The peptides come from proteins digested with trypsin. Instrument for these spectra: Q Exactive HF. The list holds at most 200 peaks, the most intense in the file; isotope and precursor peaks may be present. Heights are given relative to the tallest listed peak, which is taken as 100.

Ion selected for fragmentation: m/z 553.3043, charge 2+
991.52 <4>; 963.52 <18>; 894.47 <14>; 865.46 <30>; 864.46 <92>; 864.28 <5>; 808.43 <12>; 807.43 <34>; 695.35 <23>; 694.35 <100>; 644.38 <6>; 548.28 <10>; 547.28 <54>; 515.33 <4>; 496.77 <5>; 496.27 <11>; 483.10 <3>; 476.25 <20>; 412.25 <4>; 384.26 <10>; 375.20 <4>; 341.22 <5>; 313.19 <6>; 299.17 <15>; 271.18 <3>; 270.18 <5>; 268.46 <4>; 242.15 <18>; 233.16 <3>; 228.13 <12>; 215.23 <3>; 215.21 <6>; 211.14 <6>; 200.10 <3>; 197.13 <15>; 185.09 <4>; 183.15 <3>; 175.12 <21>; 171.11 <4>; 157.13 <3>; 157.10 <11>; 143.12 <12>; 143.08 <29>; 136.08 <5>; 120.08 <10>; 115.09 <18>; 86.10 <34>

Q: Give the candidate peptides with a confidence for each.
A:
  AAVGLFATAER, probability 99%

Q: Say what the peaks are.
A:
86.10,imm L/I
115.09,a2+
120.08,imm F
143.08,b2+
143.12,int(AV-CO)
157.10,int(VG)
171.11,int(AV)
175.12,y1+
228.13,int(AVG)
242.15,b3+
270.18,int(VGL)
271.18,a4+
299.17,b4+
341.22,int(AVGL)
375.20,y3+
384.26,a5+
412.25,b5+
476.25,y4+
547.28,y5+
548.28,y5+ 13C
694.35,y6+
695.35,y6+ 13C
807.43,y7+
808.43,y7+ 13C
864.46,y8+
865.46,y8+ 13C
963.52,y9+